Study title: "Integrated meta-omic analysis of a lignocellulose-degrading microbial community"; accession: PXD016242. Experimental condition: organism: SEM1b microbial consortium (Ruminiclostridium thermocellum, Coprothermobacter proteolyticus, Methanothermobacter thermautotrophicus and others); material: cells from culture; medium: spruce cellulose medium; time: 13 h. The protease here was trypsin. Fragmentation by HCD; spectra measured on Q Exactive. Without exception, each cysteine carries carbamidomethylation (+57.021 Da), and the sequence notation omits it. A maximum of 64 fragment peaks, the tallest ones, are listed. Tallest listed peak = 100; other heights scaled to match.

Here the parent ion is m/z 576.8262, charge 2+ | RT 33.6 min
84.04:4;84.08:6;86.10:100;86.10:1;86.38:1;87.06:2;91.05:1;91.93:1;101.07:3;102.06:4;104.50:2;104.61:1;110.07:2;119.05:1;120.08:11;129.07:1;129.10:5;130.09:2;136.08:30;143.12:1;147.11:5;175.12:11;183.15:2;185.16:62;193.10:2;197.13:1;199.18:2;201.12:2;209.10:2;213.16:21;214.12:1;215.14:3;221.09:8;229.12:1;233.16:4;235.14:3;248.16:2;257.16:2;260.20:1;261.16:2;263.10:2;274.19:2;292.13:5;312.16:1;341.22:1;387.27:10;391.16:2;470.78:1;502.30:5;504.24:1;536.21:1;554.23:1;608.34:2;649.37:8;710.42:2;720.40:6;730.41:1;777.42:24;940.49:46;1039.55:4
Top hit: IVYGAFDIVR (99%)
Modified residues: none
Chemical formula: C55H85N13O14
Bonds covered: 9 of 9
Protein match: Small ribosomal subunit protein uS7 (rpsG, L7VN13)
Position in protein: 42-51
Labelled peaks: 175.12 [y1]; 274.19 [y2]; 387.27 [y3]; 502.30 [y4]; 649.37 [y5]; 720.40 [y6]; 777.42 [y7]; 940.49 [y8]; 1039.55 [y9]; 213.16 [b2]; 257.16 [y2-NH3]; 185.16 [a2]; 101.07 [internal GA-CO]; 129.07 [internal GA]; 193.10 [internal YG-CO]; 201.12 [internal DI-CO]; 221.09 [internal YG]; 229.12 [internal DI]; 263.10 [internal FD]; 292.13 [internal YGA]; 391.16 [internal GAFD]; 86.10 [immonium L/I]; 120.08 [immonium F]; 136.08 [immonium Y]